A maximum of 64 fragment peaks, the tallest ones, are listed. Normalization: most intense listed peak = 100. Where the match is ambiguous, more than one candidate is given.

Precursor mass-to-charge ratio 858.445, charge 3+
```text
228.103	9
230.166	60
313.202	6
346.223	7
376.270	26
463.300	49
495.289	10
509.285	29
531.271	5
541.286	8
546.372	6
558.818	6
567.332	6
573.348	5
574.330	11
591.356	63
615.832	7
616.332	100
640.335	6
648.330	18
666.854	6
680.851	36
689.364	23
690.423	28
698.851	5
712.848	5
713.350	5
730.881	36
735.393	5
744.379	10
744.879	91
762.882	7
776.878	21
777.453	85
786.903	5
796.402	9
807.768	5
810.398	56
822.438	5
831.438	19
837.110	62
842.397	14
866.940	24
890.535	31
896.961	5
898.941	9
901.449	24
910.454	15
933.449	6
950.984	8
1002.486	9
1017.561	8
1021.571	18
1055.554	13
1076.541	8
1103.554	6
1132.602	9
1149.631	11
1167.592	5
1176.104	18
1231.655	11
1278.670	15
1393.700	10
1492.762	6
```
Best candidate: (+229.16)-M(+15.99)SMK(+229.16)EVDEQMLSVQSK(+229.16)
Estimated confidence: probable
PTMs: a TMT 6/10/11-plex tag on the N-terminus, oxidation on M1, a TMT 6/10/11-plex tag on K4 and a TMT 6/10/11-plex tag on K16 | Formula: C100[13C]12H192N23[15N]3O35S3 | Monoisotopic mass: 2572.3519 Da | Backbone bonds with an ion: 12 of 15 | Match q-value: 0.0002 | Neutral mass: 2572.313 Da | Stretches of unproven order: M1-S2, M3-E5
What each peak is: y5 (777.453), y3 (591.356), parent-64(3+) (837.110), tag ion (230.166), y2 (463.300), y6 (890.535), y4 (690.423), y1 (376.270), b9(2+) (776.878), b7(2+) (648.330), y7 (1021.571), y9 (1278.670), b10(2+) (842.397), y14(2+) (1055.554), y3-17 (574.330), y8 (1149.631), b7-64 (1231.655), y10 (1393.700), y8-17 (1132.602), b11(2+) (898.941), b5(2+) (541.286), b5-64 (1017.561), b12-18(2+) (933.449), y11 (1492.762), b8(2+) M+1 (713.350), y3-18 (573.348), b3-64 (531.271), b8(2+) (712.848)

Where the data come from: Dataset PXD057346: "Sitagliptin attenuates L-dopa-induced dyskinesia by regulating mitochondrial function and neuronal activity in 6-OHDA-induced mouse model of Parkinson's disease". The analysed material came from Mus musculus. The proteins were cleaved with trypsin. MS2 spectra: HCD, acquired on Orbitrap Exploris 240.